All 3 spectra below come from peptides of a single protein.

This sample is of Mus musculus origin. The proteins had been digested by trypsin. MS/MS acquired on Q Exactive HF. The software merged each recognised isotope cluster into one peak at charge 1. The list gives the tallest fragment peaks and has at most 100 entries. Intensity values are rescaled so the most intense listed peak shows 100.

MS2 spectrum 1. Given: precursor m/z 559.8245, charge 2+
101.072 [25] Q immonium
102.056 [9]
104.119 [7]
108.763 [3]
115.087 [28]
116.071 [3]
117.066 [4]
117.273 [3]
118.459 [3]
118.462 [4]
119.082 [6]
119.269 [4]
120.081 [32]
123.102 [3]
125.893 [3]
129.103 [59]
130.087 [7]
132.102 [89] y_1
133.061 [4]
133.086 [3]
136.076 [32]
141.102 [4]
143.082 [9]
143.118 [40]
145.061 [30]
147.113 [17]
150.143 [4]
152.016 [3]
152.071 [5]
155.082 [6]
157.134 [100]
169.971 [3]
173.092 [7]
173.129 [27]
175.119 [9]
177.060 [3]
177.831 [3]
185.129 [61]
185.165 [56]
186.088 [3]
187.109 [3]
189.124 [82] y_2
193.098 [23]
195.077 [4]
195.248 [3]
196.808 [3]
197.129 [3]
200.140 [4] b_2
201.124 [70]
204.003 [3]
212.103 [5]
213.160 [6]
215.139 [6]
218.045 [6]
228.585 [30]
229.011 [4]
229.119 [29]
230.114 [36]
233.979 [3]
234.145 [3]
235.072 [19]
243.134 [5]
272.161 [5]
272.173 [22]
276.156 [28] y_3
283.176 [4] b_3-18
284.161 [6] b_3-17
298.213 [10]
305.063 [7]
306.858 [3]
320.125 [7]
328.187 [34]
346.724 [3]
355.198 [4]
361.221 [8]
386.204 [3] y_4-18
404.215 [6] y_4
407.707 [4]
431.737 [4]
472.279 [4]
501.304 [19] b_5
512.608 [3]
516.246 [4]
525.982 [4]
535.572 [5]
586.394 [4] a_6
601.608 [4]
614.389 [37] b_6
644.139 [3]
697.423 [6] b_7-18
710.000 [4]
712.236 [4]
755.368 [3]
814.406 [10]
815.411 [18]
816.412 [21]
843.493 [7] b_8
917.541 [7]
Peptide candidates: {"KATSLLTQSGL": "very strong"}

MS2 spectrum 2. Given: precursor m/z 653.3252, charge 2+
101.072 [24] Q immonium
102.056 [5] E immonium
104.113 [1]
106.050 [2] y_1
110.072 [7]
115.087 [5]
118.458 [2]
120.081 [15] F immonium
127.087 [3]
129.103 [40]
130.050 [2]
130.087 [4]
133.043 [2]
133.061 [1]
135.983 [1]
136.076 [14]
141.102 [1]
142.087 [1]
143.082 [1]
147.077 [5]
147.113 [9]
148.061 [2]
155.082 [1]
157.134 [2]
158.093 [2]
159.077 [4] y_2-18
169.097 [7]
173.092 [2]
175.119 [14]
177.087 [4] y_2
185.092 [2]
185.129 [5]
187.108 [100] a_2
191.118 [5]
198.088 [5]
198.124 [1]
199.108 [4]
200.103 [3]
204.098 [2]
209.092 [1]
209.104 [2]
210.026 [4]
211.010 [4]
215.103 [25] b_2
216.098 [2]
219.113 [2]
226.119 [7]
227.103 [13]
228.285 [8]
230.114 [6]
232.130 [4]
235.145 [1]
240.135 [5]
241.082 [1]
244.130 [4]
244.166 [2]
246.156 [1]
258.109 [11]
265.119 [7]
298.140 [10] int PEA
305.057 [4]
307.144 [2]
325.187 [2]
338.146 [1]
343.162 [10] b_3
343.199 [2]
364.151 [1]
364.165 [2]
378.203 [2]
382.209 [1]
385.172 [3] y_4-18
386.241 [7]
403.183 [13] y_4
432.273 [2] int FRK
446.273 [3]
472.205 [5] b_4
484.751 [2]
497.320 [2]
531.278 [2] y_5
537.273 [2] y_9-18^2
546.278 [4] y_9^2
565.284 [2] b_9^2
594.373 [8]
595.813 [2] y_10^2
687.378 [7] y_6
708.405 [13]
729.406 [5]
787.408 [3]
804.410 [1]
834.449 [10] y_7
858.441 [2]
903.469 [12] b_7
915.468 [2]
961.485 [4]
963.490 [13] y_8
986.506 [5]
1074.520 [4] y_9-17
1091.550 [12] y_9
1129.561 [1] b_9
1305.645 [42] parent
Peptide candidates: {"DVQEFRKPEAS": "very strong"}

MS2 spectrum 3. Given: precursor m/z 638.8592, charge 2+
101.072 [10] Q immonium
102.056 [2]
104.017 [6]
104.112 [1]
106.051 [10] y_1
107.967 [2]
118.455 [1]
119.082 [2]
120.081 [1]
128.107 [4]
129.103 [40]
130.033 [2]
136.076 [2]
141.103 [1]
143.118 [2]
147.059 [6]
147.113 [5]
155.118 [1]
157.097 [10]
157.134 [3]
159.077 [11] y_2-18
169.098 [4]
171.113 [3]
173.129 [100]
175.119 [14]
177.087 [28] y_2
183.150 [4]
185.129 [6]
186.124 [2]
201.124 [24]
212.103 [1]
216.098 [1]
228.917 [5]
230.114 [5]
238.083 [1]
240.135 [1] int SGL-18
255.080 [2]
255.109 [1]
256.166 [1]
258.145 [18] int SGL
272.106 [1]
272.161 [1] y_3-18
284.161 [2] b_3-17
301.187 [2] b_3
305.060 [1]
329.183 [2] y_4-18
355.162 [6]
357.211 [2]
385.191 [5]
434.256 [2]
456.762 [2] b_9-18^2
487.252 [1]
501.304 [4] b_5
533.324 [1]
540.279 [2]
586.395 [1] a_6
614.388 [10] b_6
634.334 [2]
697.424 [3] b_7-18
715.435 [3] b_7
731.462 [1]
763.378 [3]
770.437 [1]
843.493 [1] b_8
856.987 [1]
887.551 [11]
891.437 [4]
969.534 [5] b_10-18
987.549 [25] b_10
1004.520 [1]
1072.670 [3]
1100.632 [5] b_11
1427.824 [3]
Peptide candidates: {"KATSLLTQSGLAS": "very strong"}

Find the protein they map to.
Ribosomal L1 domain-containing protein 1 (Rsl1d1, Q8BVY0).

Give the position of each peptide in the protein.
KATSLLTQSGL (308-318), KATSLLTQSGLAS (308-320), DVQEFRKPEAS (415-425).

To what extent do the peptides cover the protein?
24/452 residues (5%).